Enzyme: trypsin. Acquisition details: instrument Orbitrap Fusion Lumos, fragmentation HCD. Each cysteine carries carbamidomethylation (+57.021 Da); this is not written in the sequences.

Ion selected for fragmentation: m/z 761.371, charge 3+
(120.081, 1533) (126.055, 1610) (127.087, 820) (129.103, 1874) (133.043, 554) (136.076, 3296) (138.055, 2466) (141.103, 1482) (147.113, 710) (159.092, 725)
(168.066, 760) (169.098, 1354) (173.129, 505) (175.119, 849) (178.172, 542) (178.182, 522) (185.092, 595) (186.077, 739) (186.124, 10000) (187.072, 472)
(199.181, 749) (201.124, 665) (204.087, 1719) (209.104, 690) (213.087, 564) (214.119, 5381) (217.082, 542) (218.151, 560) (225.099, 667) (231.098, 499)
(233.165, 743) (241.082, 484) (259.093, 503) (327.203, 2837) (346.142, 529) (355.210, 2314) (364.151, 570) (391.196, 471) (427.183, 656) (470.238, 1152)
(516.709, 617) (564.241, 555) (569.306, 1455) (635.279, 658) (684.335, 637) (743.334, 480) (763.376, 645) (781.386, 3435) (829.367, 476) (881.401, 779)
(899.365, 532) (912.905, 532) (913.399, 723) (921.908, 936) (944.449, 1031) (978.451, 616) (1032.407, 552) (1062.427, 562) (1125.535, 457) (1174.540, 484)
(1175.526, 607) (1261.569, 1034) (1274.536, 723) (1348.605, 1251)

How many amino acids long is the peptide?
The peptide has 20 residues.

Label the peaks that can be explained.
ion	m/z
y1 +K	147.113
y2 +A	218.151
y3 +H	355.210
y4 +N(deam)	470.238
y5 +V	569.306
y6 +D	684.335
y7 +P	781.386
y7++	391.196
y8 +Y	944.449
y10 +TQ(deam)	1174.540
y11 +S	1261.569
y12 +S	1348.605
y13++ +H	743.334
y16++ +WGN	921.908
y17++ +I	978.451
b2 +NV	214.119
b3 +I	327.203
y1-H2O	129.103
y2-NH3	201.124
y7-H2O	763.376
y16-H2O++	912.905
y16-NH3++	913.399
a2	186.124
PD-CO internal	185.092
HA internal	209.104
PD internal	213.087
HS internal	225.099
TQ(deam) internal	231.098
PDVN(deam) internal	427.183
PDVN(deam)H internal	564.241
PDVN(deam)HA internal	635.279
immonium Y	136.076
immonium W	159.092

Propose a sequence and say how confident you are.
NVIIWGNHSSTQ(deam)YPDVN(deam)HAK - 0.95

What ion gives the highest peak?
The signal at m/z 186.124 corresponds to a2, namely the first 2 residues (NV), charge 1+, minus CO.

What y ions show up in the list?
y1, y2, y3, y4, y5, y6, y7, y8, y10, y11, y12, y13, y16 and y17.

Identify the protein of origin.
Malate dehydrogenase, cytoplasmic (MDH1, Q5ZME2, Gallus gallus), residues 180 to 199; number of other genes with the same peptide: 3.